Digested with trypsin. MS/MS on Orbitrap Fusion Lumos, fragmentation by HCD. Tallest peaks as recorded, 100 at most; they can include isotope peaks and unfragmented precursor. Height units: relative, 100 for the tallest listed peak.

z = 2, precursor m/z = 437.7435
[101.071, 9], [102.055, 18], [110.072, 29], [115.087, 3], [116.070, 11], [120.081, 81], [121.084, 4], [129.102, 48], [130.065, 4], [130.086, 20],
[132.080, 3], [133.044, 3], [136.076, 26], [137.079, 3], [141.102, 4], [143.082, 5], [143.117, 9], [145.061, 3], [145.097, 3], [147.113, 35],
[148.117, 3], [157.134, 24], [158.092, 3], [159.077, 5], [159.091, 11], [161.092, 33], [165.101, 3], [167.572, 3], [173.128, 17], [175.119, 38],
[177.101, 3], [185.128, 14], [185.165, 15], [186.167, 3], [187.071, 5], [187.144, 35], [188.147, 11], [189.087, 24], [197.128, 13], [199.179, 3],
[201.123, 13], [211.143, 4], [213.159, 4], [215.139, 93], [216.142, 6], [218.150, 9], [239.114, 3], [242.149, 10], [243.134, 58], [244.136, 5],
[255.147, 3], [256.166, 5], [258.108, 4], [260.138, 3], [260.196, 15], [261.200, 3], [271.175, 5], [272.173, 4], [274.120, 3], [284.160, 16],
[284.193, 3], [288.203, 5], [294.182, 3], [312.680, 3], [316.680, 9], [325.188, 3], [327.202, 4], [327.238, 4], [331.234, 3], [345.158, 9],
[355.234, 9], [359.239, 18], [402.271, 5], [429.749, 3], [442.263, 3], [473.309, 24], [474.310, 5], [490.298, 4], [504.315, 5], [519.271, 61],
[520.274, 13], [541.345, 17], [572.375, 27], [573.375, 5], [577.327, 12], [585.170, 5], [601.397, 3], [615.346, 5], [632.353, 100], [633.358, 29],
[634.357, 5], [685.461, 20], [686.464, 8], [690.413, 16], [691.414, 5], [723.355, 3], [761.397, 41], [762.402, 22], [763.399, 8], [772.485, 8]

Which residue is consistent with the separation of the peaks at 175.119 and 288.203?
The match is leucine or isoleucine (L/I): gap 113.084, residue mass 113.084.

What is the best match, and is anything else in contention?
LEIC(+57.02)ALR
Probability: 98%

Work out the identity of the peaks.
ion	m/z
imm E	102.055
imm C(cam)	133.044
y1-NH3	158.092
y1	175.119
a2	215.139
a2 13C	216.142
b2	243.134
b2 13C	244.136
y4++	260.138
y2-NH3	271.175
y2	288.203
y5++	316.680
internal IC(+57.02)A	345.158
y3	359.239
y4	519.271
y4 13C	520.274
y5	632.353
y5 13C	633.358
y5 13C2	634.357
y6	761.397
y6 13C	762.402
y6 13C2	763.399
Probable co-eluting peptide: TSLVAALAK [z=2] - y1 147.113, b2 189.087, y2 218.150, y3 331.234, y4 402.271, y5 473.309, y6 572.375, y7 685.461